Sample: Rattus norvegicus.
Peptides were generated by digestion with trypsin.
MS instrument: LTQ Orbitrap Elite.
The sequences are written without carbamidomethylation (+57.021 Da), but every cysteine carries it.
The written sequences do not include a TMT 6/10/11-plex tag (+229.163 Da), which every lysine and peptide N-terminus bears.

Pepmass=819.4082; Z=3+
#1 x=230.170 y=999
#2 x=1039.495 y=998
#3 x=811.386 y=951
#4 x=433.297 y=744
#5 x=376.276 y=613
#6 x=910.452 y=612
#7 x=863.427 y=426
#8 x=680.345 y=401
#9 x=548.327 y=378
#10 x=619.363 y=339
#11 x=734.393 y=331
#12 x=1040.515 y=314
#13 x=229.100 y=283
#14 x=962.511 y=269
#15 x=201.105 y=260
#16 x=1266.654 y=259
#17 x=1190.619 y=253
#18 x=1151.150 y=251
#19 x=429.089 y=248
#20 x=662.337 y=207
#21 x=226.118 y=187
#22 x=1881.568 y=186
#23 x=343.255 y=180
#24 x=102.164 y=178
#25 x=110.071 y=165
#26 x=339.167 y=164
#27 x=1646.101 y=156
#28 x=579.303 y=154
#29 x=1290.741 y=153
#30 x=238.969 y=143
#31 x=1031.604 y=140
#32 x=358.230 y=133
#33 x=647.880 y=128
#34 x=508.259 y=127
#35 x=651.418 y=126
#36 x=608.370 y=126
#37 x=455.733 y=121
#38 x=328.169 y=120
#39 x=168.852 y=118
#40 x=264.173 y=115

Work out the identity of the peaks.
y1 +K 376.276
y2 +G 433.297
y3 +D 548.327
y4 +A 619.363
y5 +D 734.393
y6 +E 863.427
y7 +V 962.511
b2 +YD 508.259
b3 +A 579.303
b4 +T 680.345
b5 +M 811.386
b6 +V 910.452
b7 +E 1039.495
b4-18 662.337
PM-28 internal 201.105
PM internal 229.100
PMV internal 328.169
whole tag 230.170

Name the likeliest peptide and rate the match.
  YDATMVEINPMVEDADGK (prob. 0.99)

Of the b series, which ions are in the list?
b2, b3, b4, b5, b6 and b7.

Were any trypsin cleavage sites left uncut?
Missed cleavages: none.

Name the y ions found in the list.
y1, y2, y3, y4, y5, y6 and y7.

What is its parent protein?
Succinate--CoA ligase [ADP-forming] subunit beta, mitochondrial (Sucla2, A0A8I6A1U8), residues 252 to 269 (shared; other genes: 1).